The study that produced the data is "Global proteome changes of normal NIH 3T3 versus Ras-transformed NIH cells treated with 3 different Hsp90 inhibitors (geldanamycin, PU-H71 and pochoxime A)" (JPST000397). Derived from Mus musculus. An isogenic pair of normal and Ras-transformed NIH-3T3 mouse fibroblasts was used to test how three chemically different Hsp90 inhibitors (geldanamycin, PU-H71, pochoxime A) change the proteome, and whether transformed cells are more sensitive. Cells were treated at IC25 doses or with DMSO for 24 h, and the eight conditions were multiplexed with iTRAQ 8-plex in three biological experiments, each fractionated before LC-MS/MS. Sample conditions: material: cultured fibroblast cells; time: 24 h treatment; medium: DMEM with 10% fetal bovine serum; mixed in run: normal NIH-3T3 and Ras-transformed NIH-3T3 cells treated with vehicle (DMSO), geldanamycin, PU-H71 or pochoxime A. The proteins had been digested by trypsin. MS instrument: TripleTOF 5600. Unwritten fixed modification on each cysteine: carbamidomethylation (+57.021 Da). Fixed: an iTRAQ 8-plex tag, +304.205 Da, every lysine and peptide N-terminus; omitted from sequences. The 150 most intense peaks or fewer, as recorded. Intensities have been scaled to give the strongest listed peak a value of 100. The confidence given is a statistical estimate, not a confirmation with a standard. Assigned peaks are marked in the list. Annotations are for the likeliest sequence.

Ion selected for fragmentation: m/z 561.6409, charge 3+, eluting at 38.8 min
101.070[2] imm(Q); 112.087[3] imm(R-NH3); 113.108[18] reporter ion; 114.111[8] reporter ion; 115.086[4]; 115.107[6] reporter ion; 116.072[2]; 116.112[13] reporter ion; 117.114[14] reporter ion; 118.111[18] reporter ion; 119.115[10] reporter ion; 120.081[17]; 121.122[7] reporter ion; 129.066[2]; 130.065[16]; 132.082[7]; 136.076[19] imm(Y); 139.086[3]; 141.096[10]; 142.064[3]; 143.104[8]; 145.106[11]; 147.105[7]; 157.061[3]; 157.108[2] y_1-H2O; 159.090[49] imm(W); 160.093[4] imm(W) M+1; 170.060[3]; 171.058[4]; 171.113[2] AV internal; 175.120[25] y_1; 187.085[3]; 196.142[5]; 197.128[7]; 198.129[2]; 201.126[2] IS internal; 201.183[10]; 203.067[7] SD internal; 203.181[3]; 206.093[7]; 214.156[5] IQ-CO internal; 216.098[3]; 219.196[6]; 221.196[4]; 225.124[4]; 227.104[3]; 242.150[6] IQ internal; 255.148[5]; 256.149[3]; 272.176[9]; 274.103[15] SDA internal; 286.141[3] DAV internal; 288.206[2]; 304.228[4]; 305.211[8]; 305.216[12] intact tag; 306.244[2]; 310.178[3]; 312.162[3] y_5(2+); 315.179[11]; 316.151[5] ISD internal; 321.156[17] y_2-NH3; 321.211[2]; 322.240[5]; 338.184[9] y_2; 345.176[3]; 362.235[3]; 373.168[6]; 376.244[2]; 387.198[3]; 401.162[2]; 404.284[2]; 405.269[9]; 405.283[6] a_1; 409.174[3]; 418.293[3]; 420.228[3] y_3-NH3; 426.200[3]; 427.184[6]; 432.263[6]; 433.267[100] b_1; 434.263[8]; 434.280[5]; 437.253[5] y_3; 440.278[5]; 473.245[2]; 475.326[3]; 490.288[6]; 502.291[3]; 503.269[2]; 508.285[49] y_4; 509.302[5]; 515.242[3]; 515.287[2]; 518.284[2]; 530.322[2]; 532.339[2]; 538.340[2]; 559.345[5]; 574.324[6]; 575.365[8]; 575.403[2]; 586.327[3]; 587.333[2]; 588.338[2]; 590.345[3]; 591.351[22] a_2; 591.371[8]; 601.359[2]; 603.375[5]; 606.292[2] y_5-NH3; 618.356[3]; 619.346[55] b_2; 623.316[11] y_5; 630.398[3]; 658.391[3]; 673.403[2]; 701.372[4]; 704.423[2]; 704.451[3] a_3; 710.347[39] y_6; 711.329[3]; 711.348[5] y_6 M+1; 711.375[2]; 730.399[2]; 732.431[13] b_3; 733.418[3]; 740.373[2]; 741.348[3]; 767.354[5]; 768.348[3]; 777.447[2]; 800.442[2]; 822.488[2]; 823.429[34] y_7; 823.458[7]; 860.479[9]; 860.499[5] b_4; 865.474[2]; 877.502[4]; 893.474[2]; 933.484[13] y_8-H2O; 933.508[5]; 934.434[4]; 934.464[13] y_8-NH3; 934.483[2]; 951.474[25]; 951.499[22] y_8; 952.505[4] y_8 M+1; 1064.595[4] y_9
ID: QWIQISDAVYR, probability 99%
Modifications: only the fixed ones; Formula: C70[13C]7H119N20[15N]O21; Error: -5.1 ppm; Explained intensity: 60%; Bond coverage: 10 of 10; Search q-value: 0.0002; Species: Mus musculus; Observed mass: 1681.901 Da